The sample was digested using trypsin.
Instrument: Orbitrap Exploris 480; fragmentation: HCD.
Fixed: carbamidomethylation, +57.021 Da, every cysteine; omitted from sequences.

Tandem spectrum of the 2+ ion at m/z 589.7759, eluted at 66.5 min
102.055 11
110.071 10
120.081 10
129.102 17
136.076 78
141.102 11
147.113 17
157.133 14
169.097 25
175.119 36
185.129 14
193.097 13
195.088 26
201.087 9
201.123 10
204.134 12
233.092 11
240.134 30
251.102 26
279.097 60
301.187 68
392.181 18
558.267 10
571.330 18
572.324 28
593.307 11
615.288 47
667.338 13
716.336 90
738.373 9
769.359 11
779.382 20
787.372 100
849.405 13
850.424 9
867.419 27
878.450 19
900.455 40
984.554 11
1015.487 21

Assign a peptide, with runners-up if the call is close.
YDIATGGYYR (prob. 0.99)

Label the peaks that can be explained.
136.08 [imm. Y]; 157.13 [internal-IA-CO]; 175.12 [y1]; 185.13 [internal-IA]; 251.10 [a2]; 279.10 [b2]; 392.18 [b3]; 558.27 [y4]; 615.29 [y5]; 716.34 [y6]; 769.36 [y7-H2O]; 787.37 [y7]; 900.46 [y8]; 1015.49 [y9]
Looks chimeric with: GHADVLWVPGK (2+), giving 147.11 [y1]; 195.09 [b2]; 204.13 [y2]; 301.19 [y3]; 593.31 [b6]; 779.38 [b7]; 878.45 [b8]; 984.55 [y9]